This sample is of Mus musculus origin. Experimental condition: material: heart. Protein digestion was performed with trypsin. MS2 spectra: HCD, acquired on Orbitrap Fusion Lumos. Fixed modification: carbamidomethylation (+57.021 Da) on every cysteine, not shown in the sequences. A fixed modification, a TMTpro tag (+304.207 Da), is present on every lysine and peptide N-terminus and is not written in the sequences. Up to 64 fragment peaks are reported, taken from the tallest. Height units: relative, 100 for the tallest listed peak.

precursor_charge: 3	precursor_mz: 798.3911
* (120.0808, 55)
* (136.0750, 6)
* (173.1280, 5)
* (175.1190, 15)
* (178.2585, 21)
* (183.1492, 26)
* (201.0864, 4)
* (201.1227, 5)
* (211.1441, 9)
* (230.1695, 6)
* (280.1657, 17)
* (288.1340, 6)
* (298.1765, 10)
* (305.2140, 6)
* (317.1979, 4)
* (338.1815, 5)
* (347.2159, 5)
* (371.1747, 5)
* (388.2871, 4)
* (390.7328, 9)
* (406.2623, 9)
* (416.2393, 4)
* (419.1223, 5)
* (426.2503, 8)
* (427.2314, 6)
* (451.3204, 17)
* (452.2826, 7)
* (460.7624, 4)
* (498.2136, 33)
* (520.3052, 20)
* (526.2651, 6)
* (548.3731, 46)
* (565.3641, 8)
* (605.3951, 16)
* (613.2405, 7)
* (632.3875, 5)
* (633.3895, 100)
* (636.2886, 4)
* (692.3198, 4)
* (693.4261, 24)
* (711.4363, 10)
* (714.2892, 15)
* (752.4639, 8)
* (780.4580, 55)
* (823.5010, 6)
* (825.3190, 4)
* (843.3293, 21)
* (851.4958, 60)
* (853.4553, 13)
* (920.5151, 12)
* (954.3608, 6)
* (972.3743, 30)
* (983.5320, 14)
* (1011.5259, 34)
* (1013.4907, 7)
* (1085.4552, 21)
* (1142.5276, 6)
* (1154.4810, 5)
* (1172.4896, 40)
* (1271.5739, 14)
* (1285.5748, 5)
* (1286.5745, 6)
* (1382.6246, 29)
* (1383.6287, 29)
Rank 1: TGGLFACPLSLEETDCYR (confidence 99%)
Modified residues: only the fixed ones; Calculated mass: 2392.1364 Da; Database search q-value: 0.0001; Protein's organism: Mus musculus; Observed mass: 2392.151 Da
Fragment assignments:
y1+	175.1190
y2+	338.1815
y3+	498.2136
y4+	613.2405
y5+	714.2892
y6+	843.3293
y7+	972.3743
y8+	1085.4552
y9+	1172.4896
y10+	1285.5748
y11+	1382.6246
b1+	406.2623
b3+	520.3052
b4+	633.3895
b5+	780.4580
b6+	851.4958
b7+	1011.5259
y6-H2O+	825.3190
y7-H2O+	954.3608
y9-H2O+	1154.4810
a4+	605.3951
a5+	752.4639
a6+	823.5010
a7+	983.5320
LS-CO internal	173.1280
PL-CO internal	183.1492
LS internal	201.1227
PL internal	211.1441
PLS-H2O internal	280.1657
PLS internal	298.1765
CPL internal	371.1747
immonium F	120.0808
immonium Y	136.0750
whole tag	305.2140
y10+ iso1	1286.5745
y11+ iso1	1383.6287